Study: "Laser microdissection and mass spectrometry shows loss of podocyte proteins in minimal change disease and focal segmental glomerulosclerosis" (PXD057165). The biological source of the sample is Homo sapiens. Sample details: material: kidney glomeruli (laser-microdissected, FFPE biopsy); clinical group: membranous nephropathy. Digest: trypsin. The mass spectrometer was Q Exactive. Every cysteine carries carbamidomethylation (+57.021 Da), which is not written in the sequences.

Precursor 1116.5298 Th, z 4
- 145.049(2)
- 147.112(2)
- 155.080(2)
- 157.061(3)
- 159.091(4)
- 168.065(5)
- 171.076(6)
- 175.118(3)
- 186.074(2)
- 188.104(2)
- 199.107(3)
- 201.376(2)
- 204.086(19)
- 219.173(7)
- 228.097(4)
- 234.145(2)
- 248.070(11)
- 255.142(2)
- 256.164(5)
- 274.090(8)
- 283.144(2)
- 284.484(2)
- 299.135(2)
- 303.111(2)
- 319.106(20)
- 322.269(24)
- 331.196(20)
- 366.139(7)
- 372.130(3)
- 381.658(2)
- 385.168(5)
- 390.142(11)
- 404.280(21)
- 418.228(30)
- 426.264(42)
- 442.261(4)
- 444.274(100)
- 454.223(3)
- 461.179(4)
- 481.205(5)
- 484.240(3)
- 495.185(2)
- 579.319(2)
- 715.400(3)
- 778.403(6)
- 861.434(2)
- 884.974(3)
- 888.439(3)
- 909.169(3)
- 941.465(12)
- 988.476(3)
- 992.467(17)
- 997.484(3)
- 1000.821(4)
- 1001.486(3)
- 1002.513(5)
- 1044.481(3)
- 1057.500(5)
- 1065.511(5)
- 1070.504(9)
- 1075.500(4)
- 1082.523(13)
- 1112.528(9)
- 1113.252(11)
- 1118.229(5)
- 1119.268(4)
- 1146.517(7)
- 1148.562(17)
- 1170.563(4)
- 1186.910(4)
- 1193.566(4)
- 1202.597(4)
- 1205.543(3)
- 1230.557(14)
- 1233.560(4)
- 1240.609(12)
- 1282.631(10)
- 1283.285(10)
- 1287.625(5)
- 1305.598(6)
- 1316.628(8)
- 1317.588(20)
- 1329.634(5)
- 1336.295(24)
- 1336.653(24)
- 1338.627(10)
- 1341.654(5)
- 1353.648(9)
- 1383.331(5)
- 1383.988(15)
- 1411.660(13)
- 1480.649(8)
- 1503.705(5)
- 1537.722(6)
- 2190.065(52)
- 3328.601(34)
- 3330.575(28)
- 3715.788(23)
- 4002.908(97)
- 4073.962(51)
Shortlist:
  INHGILYDEEK[+27.9949]YKPFSQVPTGEVFYYSCEYNFVSPSK, very low, 25%
  [+27.9949]-INHGILYDEEKYKPFSQVPTGEVFYYSCEYNFVSPSK, very low, 10%
Observed mass: 4462.090 Da
Labelled peaks for the leading candidate: y1 147.11, y2 234.15, y3 331.20, y4 418.23, y7 778.40, y8 941.47, y9 1070.50, y10 1230.56, y11 1317.59, y12 1480.65, b12 1503.71, b18 2190.07, b22^2 1287.63